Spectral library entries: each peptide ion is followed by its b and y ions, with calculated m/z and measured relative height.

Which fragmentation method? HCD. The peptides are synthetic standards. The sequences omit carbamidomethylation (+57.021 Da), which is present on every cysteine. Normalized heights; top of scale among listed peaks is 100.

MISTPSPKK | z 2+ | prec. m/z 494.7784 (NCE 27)
* 744.425/100.0 [y7]
* 245.132/31.0 [b2]
* 556.345/23.0 [y5]
* 857.509/11.0 [y8]
* 657.393/9.0 [y6]
* 372.261/5.0 [y3]
* 332.164/4.0 [b3]
* 147.113/3.0 [y1]
* 429.258/3.0 [y8++]
* 372.716/2.0 [y7++]
* 433.212/1.0 [b4]

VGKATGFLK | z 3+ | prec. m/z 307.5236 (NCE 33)
* 636.372/100.0 [y6]
* 147.113/96.0 [y1]
* 260.197/91.0 [y2]
* 565.334/40.0 [y5]
* 464.287/38.0 [y4]
* 407.265/21.0 [y3]
* 382.737/7.0 [y7++]
* 157.097/4.0 [b2]
* 356.229/4.0 [b4]
* 411.248/3.0 [y8++]
* 204.136/2.0 [y3++]
* 285.192/2.0 [b3]
* 514.298/2.0 [b6]
* 661.367/1.0 [b7]

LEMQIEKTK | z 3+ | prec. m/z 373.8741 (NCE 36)
* 147.113/100.0 [y1]
* 248.160/88.7 [y2]
* 243.134/74.7 [b2]
* 505.298/69.0 [y4]
* 618.382/57.8 [y5]
* 376.255/54.9 [y3]
* 746.441/8.5 [y6]

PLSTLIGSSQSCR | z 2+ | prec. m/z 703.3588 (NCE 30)
* 1195.574/100.0 [y11]
* 598.290/87.0 [y11++]
* 211.144/60.0 [b2]
* 1007.494/50.0 [y9]
* 654.832/49.0 [y12++]
* 504.251/35.0 [y9++]
* 298.176/32.0 [b3]
* 1108.542/27.0 [y10]
* 554.774/16.0 [y10++]
* 399.224/14.0 [b4]
* 1308.658/11.0 [y12]
* 175.119/10.0 [y1]

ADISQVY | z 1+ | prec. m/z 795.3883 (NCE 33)
* 300.155/100.0 [b3]
* 387.187/69.0 [b4]
* 182.081/45.0 [y1]
* 515.246/44.0 [b5]
* 187.071/26.0 [b2]
* 281.150/26.0 [y2]
* 614.314/24.0 [b6]
* 409.208/3.0 [y3]

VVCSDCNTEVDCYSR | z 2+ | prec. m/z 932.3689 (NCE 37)
* 585.245/100.0 [y4]
* 700.272/63.0 [y5]
* 799.340/53.0 [y6]
* 1303.504/43.0 [y10]
* 928.383/41.0 [y7]
* 1029.431/41.0 [y8]
* 1143.474/37.0 [y9]
* 1505.563/36.0 [y12]
* 199.144/29.0 [b2]
* 1418.531/24.0 [y11]
* 175.119/23.0 [y1]
* 262.151/23.0 [y2]
* 359.175/17.0 [b3]
* 425.214/17.0 [y3]
* 1665.594/17.0 [y13]

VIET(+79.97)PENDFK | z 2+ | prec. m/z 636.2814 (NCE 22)
* 1059.403/100.0 [y8]
* 213.160/81.0 [b2]
* 749.346/51.0 [y6]
* 530.205/46.0 [y8++]
* 586.747/35.0 [y9++]
* 930.360/27.0 [y7]
* 294.181/22.0 [y2]
* 342.202/17.0 [b3]
* 978.382/13.0 [b8]
* 147.113/10.0 [y1]
* 409.208/8.0 [y3]
* 523.216/8.0 [b4]
* 1172.487/6.0 [y9]

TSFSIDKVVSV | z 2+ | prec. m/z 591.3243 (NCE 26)
* 205.118/100.0 [y2]
* 977.530/79.0 [b9]
* 878.462/50.0 [b8]
* 846.493/45.0 [y8]
* 993.562/33.0 [y9]
* 646.377/26.0 [y6]
* 189.087/22.0 [b2]
* 759.461/21.0 [y7]
* 118.086/20.0 [y1]
* 497.284/19.0 [y9++]
* 1064.562/15.0 [b10]
* 423.187/8.0 [b4]
* 779.393/7.0 [b7]
* 304.187/5.0 [y3]
* 336.155/5.0 [b3]
* 651.298/5.0 [b6]
* 439.735/4.0 [b8++]
* 531.350/3.0 [y5]

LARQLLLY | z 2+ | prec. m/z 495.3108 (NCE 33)
* 695.456/100.0 [b6]
* 182.081/53.0 [y1]
* 582.372/42.0 [b5]
* 808.540/37.0 [b7]
* 295.165/17.0 [y2]
* 469.288/9.0 [b4]
* 291.690/7.0 [b5++]
* 341.230/4.0 [b3]
* 185.128/3.0 [b2]
* 348.232/3.0 [b6++]
* 805.493/2.0 [y6]
* 876.530/2.0 [y7]

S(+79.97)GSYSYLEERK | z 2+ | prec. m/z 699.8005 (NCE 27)
* 924.479/100.0 [y7]
* 837.446/53.0 [y6]
* 674.383/47.0 [y5]
* 544.275/45.0 [y8++]
* 616.301/37.0 [y10++]
* 1087.542/36.0 [y8]
* 561.299/35.0 [y4]
* 432.257/25.0 [y3]
* 312.059/23.0 [b3]
* 587.791/23.0 [y9++]
* 303.214/19.0 [y2]
* 147.113/10.0 [y1]
* 462.743/7.0 [y7++]
* 225.027/5.0 [b2]
* 562.154/4.0 [b5]